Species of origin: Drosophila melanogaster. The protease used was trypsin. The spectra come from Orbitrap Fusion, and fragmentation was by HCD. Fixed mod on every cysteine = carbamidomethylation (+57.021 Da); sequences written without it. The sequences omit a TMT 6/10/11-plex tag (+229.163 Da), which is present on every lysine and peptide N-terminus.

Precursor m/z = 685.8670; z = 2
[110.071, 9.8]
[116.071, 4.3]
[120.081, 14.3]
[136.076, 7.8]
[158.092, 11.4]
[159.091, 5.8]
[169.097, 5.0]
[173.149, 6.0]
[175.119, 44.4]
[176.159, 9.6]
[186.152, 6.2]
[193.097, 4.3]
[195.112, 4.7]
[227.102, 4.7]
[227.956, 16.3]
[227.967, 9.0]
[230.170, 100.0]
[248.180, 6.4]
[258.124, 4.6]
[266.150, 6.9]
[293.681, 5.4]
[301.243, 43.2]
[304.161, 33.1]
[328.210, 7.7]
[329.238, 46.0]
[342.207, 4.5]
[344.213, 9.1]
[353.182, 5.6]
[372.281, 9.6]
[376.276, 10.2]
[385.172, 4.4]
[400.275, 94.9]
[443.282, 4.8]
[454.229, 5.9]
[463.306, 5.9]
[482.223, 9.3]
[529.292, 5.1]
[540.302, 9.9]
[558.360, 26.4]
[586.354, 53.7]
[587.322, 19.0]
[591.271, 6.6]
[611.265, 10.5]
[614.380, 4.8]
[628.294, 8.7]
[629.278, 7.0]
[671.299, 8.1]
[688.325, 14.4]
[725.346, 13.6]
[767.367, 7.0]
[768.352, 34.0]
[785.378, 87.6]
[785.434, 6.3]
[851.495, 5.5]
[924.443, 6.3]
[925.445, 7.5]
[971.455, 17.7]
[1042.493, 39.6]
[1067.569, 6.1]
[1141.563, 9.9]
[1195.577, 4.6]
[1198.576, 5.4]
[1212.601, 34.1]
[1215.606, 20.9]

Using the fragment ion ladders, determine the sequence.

The 2+ precursor at m/z 685.8670 corresponds to a neutral mass of 1369.719 Da.

The y series goes from the C-terminus, and its starting value is water plus a proton (19.018):
y1 175.119: +156.101 = R
y2 304.161: +129.042 = E
y ion 591.271: +287.110 = maybe T + W; order not shown
y ion 688.325: +97.054 = P
y ion 785.378: +97.053 = P
y ion 971.455: +186.077 = W
y ion 1042.493: +71.038 = A
Remaining mass between the last y ion and MH+: 328.23 = V with the terminal +229.16

b ions: N-terminus first, starting mass one proton (1.007):
b1 329.238: +328.231 = V with the terminal +229.16
b2 400.275: +71.037 = A
b3 586.354: +186.079 = W
b ion 851.495: +265.141 = an unresolved gap
b ion 1067.569: +216.074 = maybe D + T, or E + S; order not shown
Going from the last b ion to the whole peptide (MH+ minus water): 285.15 = maybe E + R, or V + W; order not shown

From b 851.495, y 591.271 and the neutral mass: 71.03 = A

These steps get as far as VAWPPA[216.074]ER, leaving the gaps open.

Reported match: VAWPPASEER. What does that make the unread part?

The gap of 216.074 is SE, calculated 216.075.
Whole peptide: calculated 1369.719 Da, measured 1369.719.

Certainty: 0.99
Peak labels: 175.12 -> y1+, 304.16 -> y2+, 591.27 -> y5+, 688.33 -> y6+, 785.38 -> y7+, 971.46 -> y8+, 1042.49 -> y9+, 329.24 -> b1+, 400.28 -> b2+, 586.35 -> b3+, 851.50 -> b6+, 1067.57 -> b8+, 158.09 -> y1-NH3+, 671.30 -> y6-NH3+, 767.37 -> y7-H2O+, 768.35 -> y7-NH3+, 301.24 -> a1+, 372.28 -> a2+, 558.36 -> a3+, 169.10 -> internal-PA, 195.11 -> internal-PP, 258.12 -> internal-AW, 266.15 -> internal-PPA, 353.18 -> internal-PPAS, 385.17 -> internal-PASE, 482.22 -> internal-PPASE, 611.27 -> internal-PPASEE, 159.09 -> imm. W, 230.17 -> tag ion